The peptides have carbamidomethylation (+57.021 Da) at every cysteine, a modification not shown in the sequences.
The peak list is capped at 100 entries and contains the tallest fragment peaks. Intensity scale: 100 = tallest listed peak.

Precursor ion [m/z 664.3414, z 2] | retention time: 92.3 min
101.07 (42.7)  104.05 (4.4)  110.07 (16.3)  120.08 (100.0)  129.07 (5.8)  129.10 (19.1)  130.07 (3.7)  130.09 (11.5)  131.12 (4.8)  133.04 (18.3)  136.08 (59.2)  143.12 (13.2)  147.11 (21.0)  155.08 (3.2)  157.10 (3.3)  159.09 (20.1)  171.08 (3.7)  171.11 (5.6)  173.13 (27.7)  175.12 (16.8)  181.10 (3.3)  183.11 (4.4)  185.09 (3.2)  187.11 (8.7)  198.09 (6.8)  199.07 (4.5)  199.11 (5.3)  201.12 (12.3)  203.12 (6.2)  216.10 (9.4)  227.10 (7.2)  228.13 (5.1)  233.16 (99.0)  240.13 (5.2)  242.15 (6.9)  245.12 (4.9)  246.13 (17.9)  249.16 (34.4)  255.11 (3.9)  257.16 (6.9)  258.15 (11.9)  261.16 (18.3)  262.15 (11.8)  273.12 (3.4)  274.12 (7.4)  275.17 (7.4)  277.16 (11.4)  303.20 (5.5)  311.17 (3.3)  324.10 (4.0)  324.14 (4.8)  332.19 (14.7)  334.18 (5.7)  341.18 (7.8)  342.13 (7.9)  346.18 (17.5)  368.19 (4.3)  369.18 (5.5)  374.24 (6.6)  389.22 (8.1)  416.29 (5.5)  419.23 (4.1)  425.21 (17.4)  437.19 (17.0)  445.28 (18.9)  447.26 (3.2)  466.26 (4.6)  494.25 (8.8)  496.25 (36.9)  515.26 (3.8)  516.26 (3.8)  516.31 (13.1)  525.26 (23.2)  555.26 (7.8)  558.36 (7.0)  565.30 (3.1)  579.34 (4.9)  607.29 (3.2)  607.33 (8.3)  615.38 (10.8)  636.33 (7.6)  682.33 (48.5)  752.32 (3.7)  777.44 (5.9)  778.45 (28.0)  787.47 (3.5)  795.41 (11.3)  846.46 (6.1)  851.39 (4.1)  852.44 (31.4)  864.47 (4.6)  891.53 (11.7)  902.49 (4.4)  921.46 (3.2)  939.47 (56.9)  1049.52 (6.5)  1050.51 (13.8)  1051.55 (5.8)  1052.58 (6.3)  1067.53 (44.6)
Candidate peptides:
  FIQSGLWAYSR (confident)
PTMs: none
Formula: C63H90N16O16
Calculated monoisotopic mass: 1326.6721 Da
Backbone bonds with an ion: 9 of 10
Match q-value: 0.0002
From protein: Si:ch211-210c8.6 (si:ch211-210c8.6, A0A8P4G7L4)
Annotated peaks: 101.07 = immonium Q; 120.08 = immonium F; 136.08 = immonium Y; 143.12 = int. GL-28; 159.09 = immonium W; 171.11 = int. GL; 175.12 = y1; 198.09 = int. QS-18; 216.10 = int. QS; 233.16 = a2; 240.13 = int. SGL-18; 242.15 = int. IQ; 245.12 = y2-17; 255.11 = int. QSG-18; 258.15 = int. SGL; 261.16 = b2; 262.15 = y2; 273.12 = int. QSG; 389.22 = b3; 425.21 = y3; 496.25 = y4; 515.26 = b5-18; 525.26 = y9-18(2+); 682.33 = y5; 795.41 = y6; 852.44 = y7; 921.46 = y8-18; 939.47 = y8; 1049.52 = b9-17; 1050.51 = y9-17; 1067.53 = y9

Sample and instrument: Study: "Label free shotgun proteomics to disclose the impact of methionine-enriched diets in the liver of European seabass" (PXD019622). The sample material stems from Dicentrarchus labrax. The sample: material: liver; time: 85 days of feeding. The proteins underwent trypsin digestion. Run on Q Exactive.